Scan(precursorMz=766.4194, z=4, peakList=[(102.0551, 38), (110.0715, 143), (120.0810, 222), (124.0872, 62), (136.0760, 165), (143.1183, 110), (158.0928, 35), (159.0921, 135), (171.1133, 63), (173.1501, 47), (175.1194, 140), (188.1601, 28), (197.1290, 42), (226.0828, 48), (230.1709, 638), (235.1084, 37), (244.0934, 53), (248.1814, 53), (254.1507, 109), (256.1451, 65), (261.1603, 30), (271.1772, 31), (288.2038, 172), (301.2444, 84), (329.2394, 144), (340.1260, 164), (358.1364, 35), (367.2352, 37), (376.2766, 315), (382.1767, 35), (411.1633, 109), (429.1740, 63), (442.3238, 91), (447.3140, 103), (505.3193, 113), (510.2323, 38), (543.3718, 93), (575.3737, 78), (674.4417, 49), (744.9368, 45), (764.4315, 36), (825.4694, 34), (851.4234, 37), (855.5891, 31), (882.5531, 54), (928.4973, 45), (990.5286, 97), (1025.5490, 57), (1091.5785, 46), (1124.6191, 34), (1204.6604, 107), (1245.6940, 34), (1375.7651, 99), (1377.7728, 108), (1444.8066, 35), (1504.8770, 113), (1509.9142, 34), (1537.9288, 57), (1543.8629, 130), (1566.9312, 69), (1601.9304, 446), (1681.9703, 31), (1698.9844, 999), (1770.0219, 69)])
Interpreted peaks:
376.2766 y1+ +K[+229.1629]
447.3140 y2+ +A
575.3737 y3+ +Q
674.4417 y4+ +V
1504.8770 y10+
1601.9304 y11+ +P
1698.9844 y12+ +P
1770.0219 y13+ +A
244.0934 b2+ +EN
358.1364 b3+ +N
429.1740 b4+ +A
1681.9703 y12-NH3+
226.0828 b2-H2O+
340.1260 b3-H2O+
411.1633 b4-H2O+
510.2323 b5-H2O+
102.0551 a1+
143.1183 AV-CO internal
171.1133 AV internal
235.1084 YA internal
261.1603 FL internal
382.1767 YAF internal
825.4694 PPGSK[+229.1629]E internal
120.0810 imm(F)
136.0760 imm(Y)
230.1709 intact tag
ID: ENNAVYAFLGLTAPPGSK[+229.1629]EAEVQAK[+229.1629]
ID confidence: strong
Molecular formula: C132[13C]8H222N32[15N]2O42 | Calculated mass: 3061.6490 Da | Mass error: -0.2 ppm | Explained intensity: 60% | Cleavages seen: 11 of 24 | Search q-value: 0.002 | Organism: Homo sapiens | Order taken from the database: E1-N2, V5-T12, G16-E21

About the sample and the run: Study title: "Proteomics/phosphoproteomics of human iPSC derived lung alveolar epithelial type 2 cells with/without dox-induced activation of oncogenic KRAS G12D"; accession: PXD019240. Sample source (organism): Homo sapiens. Conditions of this sample: strain: iPSC line with NKX2-1 GFP and SFTPC tdTomato reporters; material: iPSC-derived alveolar epithelial type 2 cells; genotype: doxycycline-inducible KRAS G12D in AAVS1; extract: whole proteome; tmt mix: doxycycline vs vehicle. Peptides were generated by digestion with trypsin. Source instrument: Q Exactive HF-X. Fragments with a clear isotope pattern were recalculated as singly charged ions.